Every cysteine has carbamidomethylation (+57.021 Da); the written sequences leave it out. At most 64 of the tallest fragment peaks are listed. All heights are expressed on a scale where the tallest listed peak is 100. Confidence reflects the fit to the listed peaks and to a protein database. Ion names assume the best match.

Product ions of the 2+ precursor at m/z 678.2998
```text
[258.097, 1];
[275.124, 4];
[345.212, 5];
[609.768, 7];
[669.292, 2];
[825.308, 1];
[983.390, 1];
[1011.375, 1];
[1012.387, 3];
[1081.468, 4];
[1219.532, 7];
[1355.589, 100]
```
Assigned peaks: 345.21 y3 +PTK | 1081.47 y9 | 609.77 y10 2+ +H | 275.12 b2 +HH | 825.31 b7 | 1011.38 b8 +W | 983.39 a8 | 669.29 prec-H2O 2+ | 1355.59 prec
Ranking:
* HHDGFCAWPTK: good, 90%
Mods: only the fixed ones | Elemental formula: C61H82N18O16S | Bond coverage: 4 of 10 | Measured neutral mass: 1354.585 Da | Residues the ladder does not order: D3-A7, P9-K11

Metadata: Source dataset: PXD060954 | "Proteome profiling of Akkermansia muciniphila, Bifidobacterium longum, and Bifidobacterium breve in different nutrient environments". Species sampled: Akkermansia muciniphila ATCC BAA-835. Sample conditions: strain: ATCC BAA-835; treatment: monoculture; medium: BHI base medium; material: cell pellet; time: 24 h. Peptides were generated by digestion with trypsin. The mass spectrometer used for acquisition was timsTOF Pro.